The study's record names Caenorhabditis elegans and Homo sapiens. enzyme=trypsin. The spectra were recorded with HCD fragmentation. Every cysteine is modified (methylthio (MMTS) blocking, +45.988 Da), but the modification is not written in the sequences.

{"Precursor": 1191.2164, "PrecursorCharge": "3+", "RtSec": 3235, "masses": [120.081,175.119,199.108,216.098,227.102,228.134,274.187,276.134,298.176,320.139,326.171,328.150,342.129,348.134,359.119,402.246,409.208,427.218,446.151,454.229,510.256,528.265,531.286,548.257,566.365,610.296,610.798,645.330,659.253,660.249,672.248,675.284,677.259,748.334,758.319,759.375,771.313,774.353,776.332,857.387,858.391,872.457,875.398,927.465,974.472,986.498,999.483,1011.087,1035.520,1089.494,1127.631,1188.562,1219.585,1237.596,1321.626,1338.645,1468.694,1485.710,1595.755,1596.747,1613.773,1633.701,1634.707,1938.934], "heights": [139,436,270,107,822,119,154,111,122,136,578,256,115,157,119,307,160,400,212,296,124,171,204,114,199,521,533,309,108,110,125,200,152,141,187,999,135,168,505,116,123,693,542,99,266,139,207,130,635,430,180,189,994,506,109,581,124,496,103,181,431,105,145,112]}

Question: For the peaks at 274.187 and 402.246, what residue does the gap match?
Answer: Subtraction gives 128.059, which matches the residue mass of glutamine (Q) (128.059).

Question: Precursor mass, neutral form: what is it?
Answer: 3570.627 Da [(m/z − 1.00728) × 3].

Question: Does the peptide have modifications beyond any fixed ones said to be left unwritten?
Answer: Yes, record oxidation on W22.

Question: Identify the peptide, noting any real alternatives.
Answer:
1. TPEVTCVVVDVSQDDPEVQFTW(+15.99)YINNEQVR | fairly confident, 90%

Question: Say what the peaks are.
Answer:
175.119 y1
274.187 y2
402.246 y3
531.286 y4
645.330 y5
759.375 y6
872.457 y7
1035.520 y8
1237.596 y9
1338.645 y10
1485.710 y11
1613.773 y12
1938.934 y15
199.108 b2
328.150 b3
427.218 b4
528.265 b5
677.259 b6
776.332 b7
875.398 b8
974.472 b9
1089.494 b10
1188.562 b11
1633.701 b15
1219.585 y9-H2O
610.296 y9-H2O++
1321.626 y10-NH3
1468.694 y11-NH3
1595.755 y12-H2O
1596.747 y12-NH3
409.208 b4-H2O
510.256 b5-H2O
659.253 b6-H2O
758.319 b7-H2O
857.387 b8-H2O
748.334 a7
216.098 int. SQ
227.102 int. PE
228.134 int. VQ
276.134 int. QF
326.171 int. PEV
342.129 int. DPE
359.119 int. QDD
446.151 int. SQDD
454.229 int. PEVQ
675.284 int. PEVTCV
120.081 Imm-F
610.798 y9-H2O++ iso1
858.391 b8-H2O iso1
1634.707 b15 iso1

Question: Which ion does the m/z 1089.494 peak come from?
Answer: The peak at m/z 1089.494 comes from b10, that is, the first 10 residues (TPEVTCVVVD), charge 1+.

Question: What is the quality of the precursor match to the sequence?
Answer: Theoretical m/z = 1191.2167, thus error = -0.3 ppm.

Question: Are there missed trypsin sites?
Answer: Missed cleavages: none.